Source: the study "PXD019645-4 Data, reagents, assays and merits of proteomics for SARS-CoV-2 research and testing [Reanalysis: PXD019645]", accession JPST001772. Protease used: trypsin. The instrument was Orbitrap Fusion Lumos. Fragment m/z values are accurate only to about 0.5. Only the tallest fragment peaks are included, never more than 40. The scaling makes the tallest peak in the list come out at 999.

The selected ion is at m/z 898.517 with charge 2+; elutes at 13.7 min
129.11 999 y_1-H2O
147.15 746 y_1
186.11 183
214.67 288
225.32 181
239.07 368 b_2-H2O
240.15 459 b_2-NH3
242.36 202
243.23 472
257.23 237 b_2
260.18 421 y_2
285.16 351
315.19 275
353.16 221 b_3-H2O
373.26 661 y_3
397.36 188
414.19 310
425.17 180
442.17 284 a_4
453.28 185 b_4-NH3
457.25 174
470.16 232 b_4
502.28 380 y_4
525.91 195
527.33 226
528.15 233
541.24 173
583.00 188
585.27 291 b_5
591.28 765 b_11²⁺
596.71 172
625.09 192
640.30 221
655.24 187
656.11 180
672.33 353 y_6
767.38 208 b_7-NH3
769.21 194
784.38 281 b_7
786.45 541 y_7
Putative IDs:
- KQNVDQALLNGLELLK (99%)
Molecular formula: C79H138N22O25
Calculated mass: 1795.0203 Da
Matched intensity: 61%
Cleavages seen: 11 of 15
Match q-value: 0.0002
Precursor neutral mass: 1795.019 Da